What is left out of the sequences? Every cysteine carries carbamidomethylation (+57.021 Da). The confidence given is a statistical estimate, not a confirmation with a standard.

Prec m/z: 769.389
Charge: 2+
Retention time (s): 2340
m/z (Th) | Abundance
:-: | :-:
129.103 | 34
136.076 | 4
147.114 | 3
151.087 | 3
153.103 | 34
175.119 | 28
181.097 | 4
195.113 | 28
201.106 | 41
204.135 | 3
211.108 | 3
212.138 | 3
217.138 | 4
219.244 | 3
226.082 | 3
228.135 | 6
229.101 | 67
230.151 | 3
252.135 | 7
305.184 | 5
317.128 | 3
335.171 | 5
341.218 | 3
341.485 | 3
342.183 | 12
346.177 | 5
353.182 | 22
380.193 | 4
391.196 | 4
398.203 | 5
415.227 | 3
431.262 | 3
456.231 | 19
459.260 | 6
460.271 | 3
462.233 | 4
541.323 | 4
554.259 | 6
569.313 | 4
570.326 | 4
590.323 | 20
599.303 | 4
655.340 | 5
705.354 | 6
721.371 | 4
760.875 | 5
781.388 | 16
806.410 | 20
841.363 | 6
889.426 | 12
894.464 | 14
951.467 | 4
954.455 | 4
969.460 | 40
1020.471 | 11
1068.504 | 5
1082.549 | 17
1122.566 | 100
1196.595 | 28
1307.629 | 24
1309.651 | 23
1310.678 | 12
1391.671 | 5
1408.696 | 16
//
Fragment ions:
| m/z | ion |
|---|---|
| 229.101 | b2 |
| 201.106 | a2 |
| 969.460 | y8 |
| 129.103 | y1-H2O |
| 1196.595 | y10 |
| 1309.651 | y11 |
| 353.182 | y6++ |
| 590.323 | y5 |
| 806.410 | y7 |
| 456.231 | b4 |
| 1082.549 | y9 |
| 342.183 | b3 |
| 705.354 | y6 |
| 228.135 | int. IN |
| 305.184 | y3 |
| 760.875 | p-NH3++ |
| 655.340 | y11++ |
| 1391.671 | b12 |
| 951.467 | y8-H2O |
| 569.313 | b5 |
| 136.076 | Imm-Y |
| 391.196 | int. NLY |
| 204.135 | y2 |
| 341.218 | int. INL |
| 147.114 | y1 |
Peptide: PMINLYTDRETGK
Confidence in the match: firm, 99%
Other candidates: -
Mods: none
Formula: C66H108N18O22S
Bonds covered: 10 of 12
From protein: RNA-binding protein FUS (FUS, P35637)
Measured neutral mass: 1536.763 Da

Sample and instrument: In terms of species, the sample is from Homo sapiens. How were the ions fragmented? By HCD.